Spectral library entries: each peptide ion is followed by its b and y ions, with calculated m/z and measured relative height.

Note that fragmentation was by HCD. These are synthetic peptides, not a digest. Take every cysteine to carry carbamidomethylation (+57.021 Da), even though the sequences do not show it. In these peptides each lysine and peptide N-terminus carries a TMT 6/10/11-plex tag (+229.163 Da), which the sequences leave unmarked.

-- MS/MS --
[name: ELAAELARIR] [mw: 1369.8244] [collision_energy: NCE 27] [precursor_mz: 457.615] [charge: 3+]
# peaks
• 175.12 Th, 35 y1
• 222.66 Th, 1 y3++
• 258.17 Th, 3 y4++
• 288.20 Th, 7 y2
• 314.72 Th, 100 y5++
• 359.21 Th, 6 b1
• 414.76 Th, 3 y7++
• 450.27 Th, 2 y8++
• 472.30 Th, 11 b2
• 506.82 Th, 11 y9++
• 515.34 Th, 7 y4
• 542.32 Th, 28 b8++
• 543.33 Th, 25 b3
• 598.86 Th, 20 b9++
• 614.37 Th, 20 b4
• 628.43 Th, 3 y5
• 743.41 Th, 34 b5

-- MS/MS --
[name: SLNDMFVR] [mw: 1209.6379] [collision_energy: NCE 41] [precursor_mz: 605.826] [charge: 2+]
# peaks
• 175.12 Th, 54 y1
• 274.19 Th, 6 y2
• 317.20 Th, 14 b1
• 421.26 Th, 4 y3
• 430.29 Th, 9 b2
• 544.33 Th, 12 b3
• 552.30 Th, 44 y4
• 659.36 Th, 100 b4
• 667.32 Th, 3 y5
• 781.37 Th, 4 y6
• 790.40 Th, 29 b5
• 894.45 Th, 4 y7
• 937.47 Th, 8 b6

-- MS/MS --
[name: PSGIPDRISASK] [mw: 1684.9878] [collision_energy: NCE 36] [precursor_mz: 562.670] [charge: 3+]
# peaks
• 376.28 Th, 28 y1
• 414.26 Th, 10 b2
• 445.78 Th, 100 y6++
• 463.31 Th, 35 y2
• 471.28 Th, 34 b3
• 476.77 Th, 33 b7++
• 503.30 Th, 3 y7++
• 533.32 Th, 6 b8++
• 534.34 Th, 28 y3
• 551.82 Th, 16 y8++
• 576.83 Th, 4 b9++
• 584.36 Th, 93 b4
• 608.37 Th, 3 y9++
• 612.35 Th, 3 b10++
• 621.38 Th, 68 y4
• 636.88 Th, 15 y10++
• 655.87 Th, 6 b11++
• 680.39 Th, 16 y11++
• 681.41 Th, 8 b5
• 734.46 Th, 42 y5
• 796.44 Th, 46 b6
• 890.56 Th, 3 y6
• 1102.64 Th, 7 y8
• 1359.78 Th, 2 y11

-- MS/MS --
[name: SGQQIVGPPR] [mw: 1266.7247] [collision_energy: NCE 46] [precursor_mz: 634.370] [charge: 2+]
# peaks
• 175.12 Th, 20 y1
• 272.17 Th, 7 y2
• 317.20 Th, 12 b1
• 369.22 Th, 15 y3
• 374.22 Th, 14 b2
• 426.25 Th, 22 y4
• 502.28 Th, 45 b3
• 525.31 Th, 12 y5
• 630.34 Th, 100 b4
• 638.40 Th, 7 y6
• 743.42 Th, 34 b5
• 766.46 Th, 5 y7
• 842.49 Th, 10 b6
• 894.52 Th, 2 y8
• 899.51 Th, 11 b7
• 951.54 Th, 7 y9

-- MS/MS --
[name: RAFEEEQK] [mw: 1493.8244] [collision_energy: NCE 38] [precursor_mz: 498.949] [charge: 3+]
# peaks
• 193.64 Th, 16 b1++
• 229.16 Th, 5 b2++
• 302.69 Th, 6 b3++
• 367.21 Th, 42 b4++
• 376.28 Th, 100 y1
• 431.73 Th, 42 b5++
• 496.26 Th, 50 b6++
• 504.33 Th, 69 y2
• 560.29 Th, 18 b7++
• 633.38 Th, 43 y3
• 733.42 Th, 12 b4
• 762.42 Th, 25 y4
• 862.46 Th, 8 b5
• 991.50 Th, 12 b6

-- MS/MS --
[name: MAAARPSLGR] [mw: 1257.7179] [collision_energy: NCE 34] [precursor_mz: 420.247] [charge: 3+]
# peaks
• 175.12 Th, 26 y1
• 232.14 Th, 4 y2
• 265.16 Th, 20 y5++
• 345.22 Th, 5 y3
• 361.21 Th, 10 b1
• 365.72 Th, 39 b5++
• 414.24 Th, 14 b6++
• 432.26 Th, 40 y4
• 449.76 Th, 16 y9++
• 457.76 Th, 16 b7++
• 503.28 Th, 42 b3
• 514.30 Th, 6 b8++
• 529.31 Th, 100 y5
• 542.81 Th, 26 b9++
• 574.32 Th, 21 b4
• 685.41 Th, 3 y6